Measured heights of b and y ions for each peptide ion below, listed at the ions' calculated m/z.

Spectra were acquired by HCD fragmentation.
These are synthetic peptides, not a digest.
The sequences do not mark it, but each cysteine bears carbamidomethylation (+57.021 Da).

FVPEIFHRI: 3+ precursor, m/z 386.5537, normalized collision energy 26
132.102:7% <y1>
247.144:14% <b2>
286.669:2% <y4^2>
288.203:6% <y2>
343.211:5% <y5^2>
407.732:6% <y6^2>
425.262:16% <y3>
456.259:100% <y7^2>
505.793:3% <y8^2>
572.330:49% <y4>
685.414:52% <y5>
814.457:35% <y6>

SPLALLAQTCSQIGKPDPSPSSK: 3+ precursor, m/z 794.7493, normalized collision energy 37
147.113:10% <y1>
185.092:37% <b2>
234.145:13% <y2>
298.176:43% <b3>
321.177:3% <y3>
369.213:44% <b4>
418.230:53% <y4>
482.297:22% <b5>
505.262:7% <y5>
595.381:6% <b6>
602.314:100% <y6>
664.346:3% <y13^2>
666.419:3% <b7>
717.341:3% <y7>
744.362:5% <y14^2>
814.394:38% <y8>
894.433:4% <y17^2>
942.489:8% <y9>
950.975:3% <y18^2>
999.511:35% <y10>
1007.517:3% <y19^2>
1112.595:12% <y11>
1327.685:7% <y13>
1487.716:4% <y14>
1588.764:4% <y15>

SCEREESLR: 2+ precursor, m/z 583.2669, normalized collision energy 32
175.119:100% <y1>
248.070:24% <b2>
288.203:10% <y2>
375.235:45% <y3>
395.214:61% <y6^2>
439.669:6% <b7^2>
459.736:20% <y7^2>
504.278:28% <y4>
533.214:11% <b4>
633.320:29% <y5>
662.256:13% <b5>
791.299:42% <b6>
878.331:36% <b7>
991.415:52% <b8>

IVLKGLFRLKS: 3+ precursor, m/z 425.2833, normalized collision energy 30
106.050:12% <y1>
213.160:39% <b2>
234.145:10% <y2>
326.244:2% <b3>
410.756:13% <y7^2>
464.311:1% <b8^2>
474.803:86% <y8^2>
503.330:4% <y4>
511.360:1% <b5>
531.345:79% <y9^2>
580.879:47% <y10^2>
584.900:2% <b10^2>
650.398:18% <y5>
763.482:8% <y6>
820.504:100% <y7>
948.599:17% <y8>

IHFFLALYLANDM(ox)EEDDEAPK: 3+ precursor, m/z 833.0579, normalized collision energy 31
147.113:20% <y1>
244.166:81% <y2>
251.150:29% <b2>
315.203:23% <y3>
398.219:24% <b3>
444.245:21% <y4>
545.287:9% <b4>
559.272:15% <y5>
658.371:17% <b5>
674.299:18% <y6>
729.408:79% <b6>
803.342:26% <y7>
842.492:100% <b7>
932.384:29% <y8>
1005.556:78% <b8>
1079.420:5% <y9>
1118.640:8% <b9>
1194.447:7% <y10>
1308.490:19% <y11>
1379.527:9% <y12>

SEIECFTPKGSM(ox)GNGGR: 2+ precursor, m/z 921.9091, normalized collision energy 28
175.119:3% <y1>
217.082:16% <b2>
330.166:11% <b3>
459.209:13% <b4>
460.226:4% <y5>
612.793:3% <y12^2>
619.239:9% <b5>
692.808:30% <y13^2>
694.294:4% <y7>
751.315:26% <y8>
757.330:24% <y14^2>
813.872:31% <y15^2>
867.355:18% <b7>
976.463:100% <y10>
1077.511:33% <y11>
1224.579:14% <y12>
1384.610:10% <y13>

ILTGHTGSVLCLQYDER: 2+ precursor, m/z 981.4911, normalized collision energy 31
175.119:19% <y1>
227.175:16% <b2>
304.162:97% <y2>
419.188:8% <y3>
522.303:29% <b5>
582.252:15% <y4>
623.351:22% <b6>
680.373:4% <b7>
710.310:16% <y5>
767.405:7% <b8>
789.372:36% <y13^2>
817.883:16% <y14^2>
823.394:16% <y6>
866.473:11% <b9>
868.407:37% <y15^2>
924.949:16% <y16^2>
979.557:10% <b10>
983.425:41% <y7>
1096.509:52% <y8>
1139.588:4% <b11>
1195.578:22% <y9>
1252.672:4% <b12>
1282.610:26% <y10>
1339.631:100% <y11>
1380.730:5% <b13>
1440.679:93% <y12>
1577.738:11% <y13>
1634.759:10% <y14>
1658.821:7% <b15>
1735.807:11% <y15>

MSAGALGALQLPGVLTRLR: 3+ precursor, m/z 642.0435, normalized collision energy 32
175.119:3% <y1>
219.080:8% <b2>
290.117:2% <b3>
418.175:3% <b5>
456.293:6% <y8^2>
512.835:4% <y9^2>
531.260:2% <b6>
576.864:8% <y10^2>
633.406:13% <y11^2>
668.925:14% <y12^2>
697.436:100% <y13^2>
753.978:63% <y14^2>
789.496:18% <y15^2>
818.007:53% <y16^2>
853.525:57% <y17^2>
897.041:52% <y18^2>
911.578:8% <y8>

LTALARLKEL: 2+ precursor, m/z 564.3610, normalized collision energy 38
132.102:10% <y1>
215.139:23% <b2>
286.176:8% <b3>
389.239:5% <y3>
399.260:2% <b4>
421.777:4% <y7^2>
457.295:5% <y8^2>
498.814:7% <b9^2>
507.819:8% <y9^2>
626.398:9% <b6>
658.425:9% <y5>
729.462:49% <y6>
739.482:2% <b7>
842.546:49% <y7>
867.577:16% <b8>
913.583:100% <y8>
996.620:7% <b9>
1014.631:58% <y9>

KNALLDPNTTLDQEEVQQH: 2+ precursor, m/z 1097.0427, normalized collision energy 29
156.077:37% <y1>
243.145:6% <b2>
284.135:10% <y2>
314.182:6% <b3>
412.194:12% <y3>
427.266:13% <b4>
511.262:12% <y4>
540.350:27% <b5>
640.305:7% <y5>
655.377:100% <b6>
769.348:6% <y6>
769.858:3% <y13^2>
777.394:3% <b14^2>
841.915:3% <b15^2>
866.473:4% <b8>
897.406:10% <y7>
967.521:3% <b9>
1012.433:12% <y8>
1019.508:3% <b18^2>
1032.995:1% <y18^2>
1068.568:4% <b10>
1125.517:6% <y9>
1181.652:6% <b11>
1226.565:4% <y10>
1296.679:4% <b12>
1327.612:3% <y11>
1538.708:12% <y13>

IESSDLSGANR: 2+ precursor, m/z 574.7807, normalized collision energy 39
175.119:23% <y1>
243.134:41% <b2>
289.162:5% <y2>
330.166:3% <b3>
360.199:4% <y3>
417.220:22% <y4>
504.252:49% <y5>
532.225:2% <b5>
617.337:68% <y6>
732.363:19% <y7>
819.396:22% <y8>
906.428:100% <y9>
1035.470:28% <y10>

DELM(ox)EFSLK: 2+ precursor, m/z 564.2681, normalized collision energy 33
147.113:62% <y1>
245.077:100% <b2>
260.197:26% <y2>
347.229:28% <y3>
358.161:19% <b3>
385.691:5% <y6^2>
442.233:40% <y7^2>
494.297:25% <y4>
505.196:3% <b4>
623.340:47% <y5>
770.375:78% <y6>
883.459:50% <y7>